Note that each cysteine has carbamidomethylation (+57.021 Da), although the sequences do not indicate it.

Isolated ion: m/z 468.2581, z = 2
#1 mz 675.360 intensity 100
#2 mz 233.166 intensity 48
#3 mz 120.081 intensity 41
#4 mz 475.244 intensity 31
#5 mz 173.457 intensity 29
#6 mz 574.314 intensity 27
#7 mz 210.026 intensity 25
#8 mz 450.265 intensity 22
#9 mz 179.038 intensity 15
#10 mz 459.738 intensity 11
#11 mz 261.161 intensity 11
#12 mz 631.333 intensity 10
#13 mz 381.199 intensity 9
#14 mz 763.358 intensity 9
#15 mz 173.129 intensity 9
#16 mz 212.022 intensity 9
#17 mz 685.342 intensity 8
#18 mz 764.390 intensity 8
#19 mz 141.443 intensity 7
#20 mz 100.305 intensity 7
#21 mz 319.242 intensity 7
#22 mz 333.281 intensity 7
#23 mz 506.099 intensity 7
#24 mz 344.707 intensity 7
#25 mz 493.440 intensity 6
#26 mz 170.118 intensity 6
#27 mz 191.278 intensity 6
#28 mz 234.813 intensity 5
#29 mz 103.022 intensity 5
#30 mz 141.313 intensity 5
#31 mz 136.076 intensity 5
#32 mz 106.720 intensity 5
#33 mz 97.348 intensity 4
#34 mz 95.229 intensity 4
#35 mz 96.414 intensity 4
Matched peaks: 475.244 is y4, 574.314 is y5, 675.360 is y6, 261.161 is b2, 233.166 is a2, 459.738 is p-17^2, 120.081 is imm F
ID: FITVGWGR (fairly confident)
Modifications: none | Elemental formula: C45H66N12O10 | Matched intensity: 52% | Cleavages seen: 3 of 7 | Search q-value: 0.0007 | Protein: Elongator complex protein 1 (ELP1, O95163) | Organism: Homo sapiens | Observed mass: 934.502 Da

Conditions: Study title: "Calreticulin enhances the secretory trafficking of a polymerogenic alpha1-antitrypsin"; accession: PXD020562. The sample material stems from Homo sapiens. Sample details: strain: Huh7.5; material: hepatoma cells; treatment: transfected with eYFP-ATZ; extract: GFP-Trap pull-down of eYFP-ATZ. Proteins were digested with trypsin. MS/MS fragmentation: HCD.